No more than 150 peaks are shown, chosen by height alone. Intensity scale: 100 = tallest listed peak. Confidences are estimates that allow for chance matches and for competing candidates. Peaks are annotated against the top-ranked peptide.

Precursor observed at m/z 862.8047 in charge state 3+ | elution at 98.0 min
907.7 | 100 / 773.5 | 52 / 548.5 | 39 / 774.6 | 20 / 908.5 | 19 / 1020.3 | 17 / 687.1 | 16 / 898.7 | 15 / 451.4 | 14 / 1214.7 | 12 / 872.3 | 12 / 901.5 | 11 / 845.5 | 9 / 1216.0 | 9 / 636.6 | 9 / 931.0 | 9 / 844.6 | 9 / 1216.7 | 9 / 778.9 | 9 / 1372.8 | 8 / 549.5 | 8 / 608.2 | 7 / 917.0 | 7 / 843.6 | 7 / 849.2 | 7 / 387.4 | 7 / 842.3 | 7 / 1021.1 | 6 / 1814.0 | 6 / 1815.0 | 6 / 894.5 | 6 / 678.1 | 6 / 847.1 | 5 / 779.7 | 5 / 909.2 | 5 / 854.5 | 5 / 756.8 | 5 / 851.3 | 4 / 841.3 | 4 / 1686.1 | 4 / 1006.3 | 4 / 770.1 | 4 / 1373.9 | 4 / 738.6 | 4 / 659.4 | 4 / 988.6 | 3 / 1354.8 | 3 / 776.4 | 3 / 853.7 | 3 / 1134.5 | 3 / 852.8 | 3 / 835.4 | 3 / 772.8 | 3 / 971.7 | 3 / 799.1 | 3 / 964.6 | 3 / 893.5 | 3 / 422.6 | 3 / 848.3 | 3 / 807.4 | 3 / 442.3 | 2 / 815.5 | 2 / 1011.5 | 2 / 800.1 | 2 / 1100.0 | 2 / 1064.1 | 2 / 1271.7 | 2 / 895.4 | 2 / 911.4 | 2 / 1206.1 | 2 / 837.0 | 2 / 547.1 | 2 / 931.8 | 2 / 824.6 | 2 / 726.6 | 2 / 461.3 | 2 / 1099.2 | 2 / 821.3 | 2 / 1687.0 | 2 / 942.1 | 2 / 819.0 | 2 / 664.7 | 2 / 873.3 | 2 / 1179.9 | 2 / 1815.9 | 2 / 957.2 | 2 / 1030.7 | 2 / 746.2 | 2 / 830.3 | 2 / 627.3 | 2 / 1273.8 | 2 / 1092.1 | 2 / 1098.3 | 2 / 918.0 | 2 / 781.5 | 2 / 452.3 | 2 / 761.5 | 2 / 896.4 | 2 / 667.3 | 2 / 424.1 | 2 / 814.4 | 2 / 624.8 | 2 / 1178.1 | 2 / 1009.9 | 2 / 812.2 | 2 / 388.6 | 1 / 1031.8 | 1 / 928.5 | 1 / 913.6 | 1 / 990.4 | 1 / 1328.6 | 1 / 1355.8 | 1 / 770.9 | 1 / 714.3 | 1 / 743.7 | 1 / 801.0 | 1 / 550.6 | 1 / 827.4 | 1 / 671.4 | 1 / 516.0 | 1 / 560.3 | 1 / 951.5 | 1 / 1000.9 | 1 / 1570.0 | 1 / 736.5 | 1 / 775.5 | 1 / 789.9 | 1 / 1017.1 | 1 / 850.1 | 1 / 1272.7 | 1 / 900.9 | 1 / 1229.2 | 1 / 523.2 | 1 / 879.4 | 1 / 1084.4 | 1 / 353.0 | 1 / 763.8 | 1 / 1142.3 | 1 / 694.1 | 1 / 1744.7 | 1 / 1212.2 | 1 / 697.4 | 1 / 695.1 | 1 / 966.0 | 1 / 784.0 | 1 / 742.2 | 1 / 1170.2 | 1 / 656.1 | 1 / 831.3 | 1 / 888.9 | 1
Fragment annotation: 387.4 y4++, 451.4 y1+, 452.3 y1+ 13C, 461.3 b1+, 548.5 y2+, 549.5 y2+ 13C, 636.6 b9++, 687.1 b10++, 773.5 y4+, 774.6 y4+ 13C, 778.9 b12++, 843.6 y13++, 844.6 y5+, 872.3 b13++, 898.7 b14-H2O++, 901.5 b5+, 907.7 b14++, 988.6 b6+, 1020.3 b16++, 1214.7 y8+, 1271.7 b9+, 1272.7 b9+ 13C, 1372.8 b10+, 1373.9 b10+ 13C, 1686.1 y13+, 1687.0 y13+ 13C, 1814.0 b14+, 1815.0 b14+ 13C
Possible sequences: {"(tmtpro)-RPEVDSPGETPSWAPQPK(tmtpro)": "high"}
Modifications: a TMTpro tag on the N-terminus and a TMTpro tag on K18
Precursor mass error: +7.3 ppm
Bonds covered: 10 of 17
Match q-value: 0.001
Protein: Uncharacterized protein KIAA1671 (KIAA1671, Q9BY89)

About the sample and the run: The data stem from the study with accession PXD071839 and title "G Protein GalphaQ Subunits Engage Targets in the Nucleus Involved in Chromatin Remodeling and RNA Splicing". The sample was obtained from Homo sapiens. Recorded for this sample: strain: HEK293A; material: cells; extract: streptavidin pulldown of biotinylated proteins; multiplexed conditions: Galphaq(Q209L)-TurboID, Galphaq(wild type)-TurboID, TurboID-CaaX control. Enzyme used for proteolysis: trypsin. For these measurements the instrument was Orbitrap Fusion and fragmentation was done by CID. MS2 resolution: low (0.5 m/z tolerance).